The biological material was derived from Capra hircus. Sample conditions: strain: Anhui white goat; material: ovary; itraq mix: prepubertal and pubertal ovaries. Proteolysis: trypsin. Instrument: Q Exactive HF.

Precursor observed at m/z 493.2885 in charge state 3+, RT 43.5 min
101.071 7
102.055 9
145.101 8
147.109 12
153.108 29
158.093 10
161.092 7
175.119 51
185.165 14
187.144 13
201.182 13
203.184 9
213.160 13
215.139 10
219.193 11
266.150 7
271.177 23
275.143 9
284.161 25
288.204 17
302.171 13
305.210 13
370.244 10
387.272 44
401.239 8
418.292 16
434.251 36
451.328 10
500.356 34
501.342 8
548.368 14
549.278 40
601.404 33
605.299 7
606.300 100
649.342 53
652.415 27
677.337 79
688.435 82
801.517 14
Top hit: (itraq8)-EDGAISTIVLR [near certain, 99%]
PTMs: an iTRAQ 8-plex tag on the N-terminus
Monoisotopic mass: 1476.8455 Da
Mass error: -1.2 ppm
Bonds covered: 10 of 10
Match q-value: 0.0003
Protein: T-complex protein 1 subunit theta (CCT8, A0A452F2N4)
Position in protein: 368-378
Protein's organism: Capra hircus
Observed mass: 1476.844 Da
Ion assignments: {"immonium E": 102.055, "y1-NH3": 158.093, "y1": 175.119, "IV-CO internal": 185.165, "TI-CO internal": 187.144, "IV internal": 213.160, "TI internal": 215.139, "y2-NH3": 271.177, "IST-H2O internal": 284.161, "y2": 288.204, "IST internal": 302.171, "y3-NH3": 370.244, "y3": 387.272, "STIV internal": 401.239, "b1": 434.251, "y4": 500.356, "b2": 549.278, "y5": 601.404, "b3": 606.300, "a4": 649.342, "b4": 677.337, "y6": 688.435, "y7": 801.517}